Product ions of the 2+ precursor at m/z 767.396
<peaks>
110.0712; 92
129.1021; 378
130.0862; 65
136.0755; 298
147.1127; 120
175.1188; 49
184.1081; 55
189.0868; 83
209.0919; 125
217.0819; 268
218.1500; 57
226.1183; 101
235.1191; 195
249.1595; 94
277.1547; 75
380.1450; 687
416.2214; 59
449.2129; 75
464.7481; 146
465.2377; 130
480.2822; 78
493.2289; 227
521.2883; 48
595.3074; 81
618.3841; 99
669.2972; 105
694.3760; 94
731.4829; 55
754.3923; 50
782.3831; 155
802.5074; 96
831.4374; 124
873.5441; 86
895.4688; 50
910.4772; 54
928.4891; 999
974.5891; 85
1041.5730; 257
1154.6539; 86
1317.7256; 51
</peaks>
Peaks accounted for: 147.1127 y1 +K; 480.2822 y4 +GYL; 595.3074 y5 +D; 694.3760 y6 +V; 831.4374 y7 +H; 416.2214 y7++; 928.4891 y8 +P; 464.7481 y8++; 1041.5730 y9 +L; 521.2883 y9++; 1154.6539 y10 +I; 1317.7256 y11 +Y; 217.0819 b2 +SE; 380.1450 b3 +Y; 493.2289 b4 +I; 129.1021 y1-H2O; 130.0862 y1-NH3; 910.4772 y8-H2O; 189.0868 a2; 465.2377 a4; 235.1191 int PH; 249.1595 int YI-CO; 277.1547 int YI; 449.2129 int PHVD; 669.2972 int PHVDGY; 110.0712 immonium H; 136.0755 immonium Y
Peptide: SEYILPHVDGYLK
How sure: 0.90
Molecular formula: C72H108N16O21
Calculated mass: 1532.7875 Da
Bond coverage: 9 of 12
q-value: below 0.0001
Source protein: Twitching motility protein (Amuc_0165, B2ULW5)
Residues: 2-14
Protein's organism: Akkermansia muciniphila
Probably co-isolated: NKPHVNVGTIGHVDHGKTSLTAAITSVLAK (4+, m/z 767.18): 218.1500 y2; 618.3841 y6; 802.5074 y8; 873.5441 y9; 974.5891 y10

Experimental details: This sample is of Akkermansia muciniphila ATCC BAA-835 origin. Conditions of this sample: strain: MucT (ATCC BAA-835); material: cells; medium: basal medium; treatment: vehicle control; time: 21 h. Enzyme: trypsin. Instrument: Orbitrap Exploris 480 (fragmentation by HCD).